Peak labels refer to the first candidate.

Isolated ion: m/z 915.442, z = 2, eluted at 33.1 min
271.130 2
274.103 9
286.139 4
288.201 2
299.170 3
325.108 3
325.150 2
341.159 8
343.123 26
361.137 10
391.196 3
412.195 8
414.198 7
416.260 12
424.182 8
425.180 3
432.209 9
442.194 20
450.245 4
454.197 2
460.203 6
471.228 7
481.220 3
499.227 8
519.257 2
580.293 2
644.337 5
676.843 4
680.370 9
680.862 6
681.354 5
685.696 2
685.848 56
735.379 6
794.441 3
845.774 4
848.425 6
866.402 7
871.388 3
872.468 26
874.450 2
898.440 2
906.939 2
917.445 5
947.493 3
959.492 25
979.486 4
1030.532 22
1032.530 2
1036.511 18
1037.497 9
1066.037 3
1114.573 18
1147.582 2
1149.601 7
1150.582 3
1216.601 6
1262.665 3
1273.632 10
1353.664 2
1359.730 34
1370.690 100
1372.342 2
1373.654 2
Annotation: y2+ = 288.201, y4+ = 416.260, y8+ = 872.468, y9+ = 959.492, y10+ = 1030.532, y11+ = 1216.601, y12+ = 1273.632, y13+ = 1370.690, y13++ = 685.848, y14++ = 735.379, b3+ = 274.103, b4+ = 361.137, b5+ = 460.203, b9+ = 871.388, y13-NH3+ = 1353.664, y13-H2O++ = 676.843, b4-H2O+ = 343.123, b5-H2O+ = 442.194, a5+ = 432.209, p-NH3++ = 906.939, internal PGW = 341.159, internal PGWA = 412.195, internal PGWAS = 499.227
Match: SEGSVPGWASPMLDGALR 0.99
PTMs: none | Calculated monoisotopic mass: 1828.8778 Da | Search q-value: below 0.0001 | Organism: Myxococcus xanthus | Precursor neutral mass: 1828.869 Da | Residues whose order the peaks leave open: S1-G3, P11-D14, G15-A16, L17-R18
Likely also present: GDIGQPLLGLSEAEFQR, 2+, precursor 915.48. Ions: b3+ = 286.139, y3+ = 450.245, b7+ = 681.354, b8+ = 794.441, y7+ = 866.402, y8+ = 979.486, y11+ = 1262.665, y12+ = 1359.730

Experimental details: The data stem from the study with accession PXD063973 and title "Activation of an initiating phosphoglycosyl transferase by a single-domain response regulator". This one is from Myxococcus xanthus DK 1622. Sample details: strain: DK1622 background; material: cells. Digested with trypsin. MS/MS on Orbitrap Exploris 480, fragmentation by HCD.